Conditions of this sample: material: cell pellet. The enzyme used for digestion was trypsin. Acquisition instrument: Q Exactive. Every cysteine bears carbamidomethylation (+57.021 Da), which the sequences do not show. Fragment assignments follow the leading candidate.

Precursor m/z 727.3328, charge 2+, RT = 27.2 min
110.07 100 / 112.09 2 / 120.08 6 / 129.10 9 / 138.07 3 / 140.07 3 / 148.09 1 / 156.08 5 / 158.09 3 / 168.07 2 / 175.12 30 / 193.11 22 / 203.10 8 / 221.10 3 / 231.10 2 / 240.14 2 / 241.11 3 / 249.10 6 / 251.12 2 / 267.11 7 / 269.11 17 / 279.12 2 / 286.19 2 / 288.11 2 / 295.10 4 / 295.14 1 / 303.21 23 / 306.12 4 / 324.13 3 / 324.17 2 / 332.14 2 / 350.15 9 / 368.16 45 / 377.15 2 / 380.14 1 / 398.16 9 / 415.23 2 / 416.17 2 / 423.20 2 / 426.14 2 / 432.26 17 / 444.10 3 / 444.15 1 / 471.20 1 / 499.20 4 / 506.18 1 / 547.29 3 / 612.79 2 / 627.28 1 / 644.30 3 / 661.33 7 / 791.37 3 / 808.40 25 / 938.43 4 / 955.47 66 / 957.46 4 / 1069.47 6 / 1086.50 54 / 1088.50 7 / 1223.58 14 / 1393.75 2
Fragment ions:
y1 +R 175.12
y2 +K 303.21
y3 +E 432.26
y4 +D 547.29
y5 +N 661.33
y6 +F 808.40
y7 +F 955.47
y8 +M 1086.50
y9 +H 1223.58
b2 +TE 231.10
b3 +H 368.16
b4 +M 499.20
y1-NH3 158.09
y2-NH3 286.19
y3-NH3 415.23
y5-NH3 644.30
y6-NH3 791.37
y7-NH3 938.43
y8-NH3 1069.47
b3-H2O 350.15
a2 203.10
a4 471.20
internal HM-CO 241.11
internal EH-H2O 249.10
internal MF-CO 251.12
internal EH 267.11
internal HM 269.11
internal MF 279.12
internal FF 295.14
internal FND 377.15
internal HMF 416.17
imm H 110.07
imm R-NH3 112.09
imm F 120.08
Sequences that fit:
1. TEHMFFNDEKR, probability 99%
Modified residues: none; Formula: C63H92N18O20S; Precursor mass error: +3.7 ppm; Order not fixed by the main ion series: T1-E2